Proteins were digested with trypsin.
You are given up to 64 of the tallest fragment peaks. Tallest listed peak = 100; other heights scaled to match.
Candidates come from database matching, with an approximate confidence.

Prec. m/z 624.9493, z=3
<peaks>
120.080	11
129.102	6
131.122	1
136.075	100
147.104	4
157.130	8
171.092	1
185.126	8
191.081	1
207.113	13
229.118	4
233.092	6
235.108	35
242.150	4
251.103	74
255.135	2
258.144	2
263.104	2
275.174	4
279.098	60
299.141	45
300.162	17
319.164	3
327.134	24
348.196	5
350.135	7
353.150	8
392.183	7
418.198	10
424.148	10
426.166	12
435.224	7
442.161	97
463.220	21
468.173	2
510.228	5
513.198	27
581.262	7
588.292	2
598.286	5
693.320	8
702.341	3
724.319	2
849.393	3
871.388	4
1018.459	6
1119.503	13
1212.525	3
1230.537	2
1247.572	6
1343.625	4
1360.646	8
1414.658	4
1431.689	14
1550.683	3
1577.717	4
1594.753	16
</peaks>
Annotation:
- 724.319: y6
- 871.388: y7
- 1018.459: y8
- 1119.503: y9
- 1247.572: y10
- 1360.646: y11
- 1431.689: y12
- 1594.753: y13
- 279.098: b2
- 442.161: b3
- 513.198: b4
- 129.102: y1-18
- 1230.537: y10-17
- 1343.625: y11-17
- 1414.658: y12-17
- 1577.717: y13-17
- 424.148: b3-18
- 251.103: a2
- 207.113: internal YA-28
- 235.108: internal YA
- 242.150: internal LQ
- 299.141: internal YY-28
- 327.134: internal YY
- 120.080: imm F
- 136.075: imm Y
Likeliest peptide: DYYALQTFFNTPNEK and a sodium ion in place of a proton (+21.982 Da), position not fixed by the fragments - probable